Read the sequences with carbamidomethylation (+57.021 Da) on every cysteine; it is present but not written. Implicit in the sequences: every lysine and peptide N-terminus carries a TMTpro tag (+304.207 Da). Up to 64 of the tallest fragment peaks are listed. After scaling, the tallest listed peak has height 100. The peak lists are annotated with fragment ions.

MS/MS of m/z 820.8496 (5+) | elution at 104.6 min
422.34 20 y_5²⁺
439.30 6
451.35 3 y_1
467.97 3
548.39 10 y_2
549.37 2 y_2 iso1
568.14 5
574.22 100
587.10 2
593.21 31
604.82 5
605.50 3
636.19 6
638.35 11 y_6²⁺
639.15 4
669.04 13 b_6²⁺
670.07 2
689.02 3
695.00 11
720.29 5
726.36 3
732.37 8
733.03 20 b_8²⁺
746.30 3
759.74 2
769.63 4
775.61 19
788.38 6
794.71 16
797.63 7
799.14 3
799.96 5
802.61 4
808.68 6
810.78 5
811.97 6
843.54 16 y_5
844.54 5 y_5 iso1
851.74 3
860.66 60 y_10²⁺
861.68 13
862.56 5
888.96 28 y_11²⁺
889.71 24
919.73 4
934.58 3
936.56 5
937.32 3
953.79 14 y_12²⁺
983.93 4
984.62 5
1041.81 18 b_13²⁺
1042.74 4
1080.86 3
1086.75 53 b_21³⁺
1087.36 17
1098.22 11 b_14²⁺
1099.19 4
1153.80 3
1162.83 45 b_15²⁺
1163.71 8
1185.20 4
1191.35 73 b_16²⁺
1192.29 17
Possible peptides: {"KEQTLQGAEEDEDLEGPPSYKPPTPK": "very strong, 99%"}
Formula: C157[13C]28H295N35[15N]8O59 | Calculated mass: 4099.2107 Da | Mass error: +0.2 ppm | Intensity explained: 49% | Bonds covered: 10 of 25 | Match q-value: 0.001 | Source protein: Nectin-2 (NECTIN2, Q92692) | Residues: 387-412 | Protein's organism: Homo sapiens

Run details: The sample derives from Homo sapiens. Sample conditions: strain: HEK293A; material: cells; extract: streptavidin pulldown of biotinylated proteins; multiplexed conditions: Galphaq(Q209L)-TurboID, Galphaq(wild type)-TurboID, TurboID-CaaX control. Cleavage enzyme: trypsin. Instrument: Orbitrap Fusion (fragmentation by CID). MS2 resolution: low (0.5 m/z tolerance).